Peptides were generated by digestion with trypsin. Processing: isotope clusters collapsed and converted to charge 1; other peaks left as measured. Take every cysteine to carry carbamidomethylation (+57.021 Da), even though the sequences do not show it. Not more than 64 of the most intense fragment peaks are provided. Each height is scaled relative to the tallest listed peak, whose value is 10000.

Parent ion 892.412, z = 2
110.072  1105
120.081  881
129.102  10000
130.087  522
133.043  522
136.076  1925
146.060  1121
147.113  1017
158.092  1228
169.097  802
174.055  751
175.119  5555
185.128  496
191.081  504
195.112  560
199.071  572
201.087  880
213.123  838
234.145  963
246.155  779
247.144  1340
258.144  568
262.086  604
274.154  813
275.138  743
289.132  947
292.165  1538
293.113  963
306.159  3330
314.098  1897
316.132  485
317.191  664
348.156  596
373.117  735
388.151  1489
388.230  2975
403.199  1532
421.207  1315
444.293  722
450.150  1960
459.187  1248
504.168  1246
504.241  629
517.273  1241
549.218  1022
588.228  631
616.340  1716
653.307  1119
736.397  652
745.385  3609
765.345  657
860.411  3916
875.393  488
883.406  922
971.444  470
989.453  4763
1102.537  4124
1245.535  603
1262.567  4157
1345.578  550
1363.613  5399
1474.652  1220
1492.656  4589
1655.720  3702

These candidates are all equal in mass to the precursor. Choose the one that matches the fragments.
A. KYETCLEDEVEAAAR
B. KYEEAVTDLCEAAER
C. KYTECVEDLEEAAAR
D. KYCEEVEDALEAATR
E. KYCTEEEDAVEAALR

Which one? A, KYETCLEDEVEAAAR.

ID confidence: 99%
What each peak is: 175.12: y(1), 1363.61: y(12), 989.45: y(9), 1492.66: y(13), 1262.57: y(11), 1102.54: y(10), 860.41: y(8), 1655.72: y(14), 745.39: y(7), 388.23: y(4), 136.08: imm Y, 616.34: y(6), 292.17: b(2), 403.20: b(3)-H2O, 421.21: b(3), 517.27: y(5), 158.09: y(1)-NH3, 1474.65: y(13)-H2O, 293.11: int YE, 883.41: prec-H2O++, 201.09: int EA, 274.15: b(2)-H2O, 246.16: y(2), 275.14: b(2)-NH3, 317.19: y(3), 504.24: b(4)-H2O, 262.09: int TC, 1245.54: y(11)-NH3, 133.04: imm C(cam), 971.44: y(9)-H2O